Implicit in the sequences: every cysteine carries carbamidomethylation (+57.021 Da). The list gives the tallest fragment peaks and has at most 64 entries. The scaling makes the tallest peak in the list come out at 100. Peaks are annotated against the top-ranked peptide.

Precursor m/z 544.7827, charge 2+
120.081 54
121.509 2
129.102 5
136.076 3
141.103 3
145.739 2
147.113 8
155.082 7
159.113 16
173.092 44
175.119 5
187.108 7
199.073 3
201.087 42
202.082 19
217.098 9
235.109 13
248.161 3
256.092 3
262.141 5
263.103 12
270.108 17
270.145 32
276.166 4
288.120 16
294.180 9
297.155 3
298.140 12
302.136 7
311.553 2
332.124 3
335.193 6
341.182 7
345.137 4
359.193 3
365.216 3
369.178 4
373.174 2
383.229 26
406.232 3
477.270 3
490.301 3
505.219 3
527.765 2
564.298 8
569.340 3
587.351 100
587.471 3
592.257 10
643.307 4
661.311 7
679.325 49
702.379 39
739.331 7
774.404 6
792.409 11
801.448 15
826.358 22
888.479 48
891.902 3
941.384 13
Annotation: internal-SV-CO (159.113), a2+ (173.092), y1+ (175.119), internal-SV (187.108), b2+ (201.087), b3-H2O+ (270.108), y2+ (276.166), b3+ (288.120), y5++ (294.180), internal-SVD (302.136), b4-H2O+ (369.178), y4+ (490.301), y5-H2O+ (569.340), y5+ (587.351), y6+ (702.379), y7+ (801.448), y8+ (888.479)
Peptide call: AESVDPTLTR
P(correct): 99%
Modifications: none | Share of listed intensity explained: 48% | Protein: Uncharacterized protein (RvY_16235, A0A1D1VYP2) | Organism: Ramazzottius varieornatus | Specificity: one end was not made by the enzyme

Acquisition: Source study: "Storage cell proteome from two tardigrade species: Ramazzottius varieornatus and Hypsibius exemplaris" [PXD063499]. The study covers Ramazzottius varieornatus and Hypsibius exemplaris. Storage cells from 100 starved adults per replicate isolated in HBSS, filtered (35 µm), processed with iST kit (lysis, trypsin digestion); nanoLC C18 120 min gradient, Orbitrap Exploris 480 with FAIMS (CV -45/-60), DDA HCD. Experimental condition: material: storage cells; treatment: starved 48 h. Proteins were cut into peptides with trypsin. Measured on Orbitrap Exploris 480 (HCD).